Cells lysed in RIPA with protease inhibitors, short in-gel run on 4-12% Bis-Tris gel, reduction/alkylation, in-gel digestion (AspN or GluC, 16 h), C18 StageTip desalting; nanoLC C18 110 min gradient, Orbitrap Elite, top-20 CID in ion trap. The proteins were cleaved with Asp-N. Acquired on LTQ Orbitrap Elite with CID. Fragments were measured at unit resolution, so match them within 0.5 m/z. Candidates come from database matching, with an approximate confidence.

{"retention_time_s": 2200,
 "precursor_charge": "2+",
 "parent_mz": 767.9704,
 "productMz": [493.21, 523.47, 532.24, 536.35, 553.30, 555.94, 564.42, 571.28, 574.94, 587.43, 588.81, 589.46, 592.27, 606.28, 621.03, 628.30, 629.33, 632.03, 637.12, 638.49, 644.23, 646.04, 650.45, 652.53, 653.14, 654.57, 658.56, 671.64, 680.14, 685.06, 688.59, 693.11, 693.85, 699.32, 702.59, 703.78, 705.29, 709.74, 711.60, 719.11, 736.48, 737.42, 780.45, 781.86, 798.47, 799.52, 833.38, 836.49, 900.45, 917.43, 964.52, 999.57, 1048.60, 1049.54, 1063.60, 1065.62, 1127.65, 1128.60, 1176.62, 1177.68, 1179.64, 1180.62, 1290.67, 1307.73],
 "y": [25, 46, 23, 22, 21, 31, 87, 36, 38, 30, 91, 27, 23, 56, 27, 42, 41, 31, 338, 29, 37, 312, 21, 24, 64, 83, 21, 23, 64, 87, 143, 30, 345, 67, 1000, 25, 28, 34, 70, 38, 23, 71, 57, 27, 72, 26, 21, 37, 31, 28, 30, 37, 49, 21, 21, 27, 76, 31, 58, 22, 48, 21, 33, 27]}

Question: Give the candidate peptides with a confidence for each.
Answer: VKKNTKVSNKYII
Reliability: 99%

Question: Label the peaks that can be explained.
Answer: {"y4": 536.35, "y5": 650.45, "y6": 737.42, "y7": 836.49, "y8": 964.52, "y9": 1065.62, "y10": 1179.64, "y11": 1307.73, "y11²⁺": 654.57, "b5": 571.28, "b6": 699.32, "b7": 798.47, "b9": 999.57, "b10": 1127.65, "b10²⁺": 564.42, "b11²⁺": 646.04, "b12²⁺": 702.59, "y9-NH3": 1048.60, "b5-H2O": 553.30, "b7-H2O": 780.45, "b7 isotope": 799.52, "y9-NH3 isotope": 1049.54, "b10 isotope": 1128.60, "y10 isotope": 1180.62}

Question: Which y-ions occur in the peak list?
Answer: y4, y5, y6, y7, y8, y9, y10 and y11.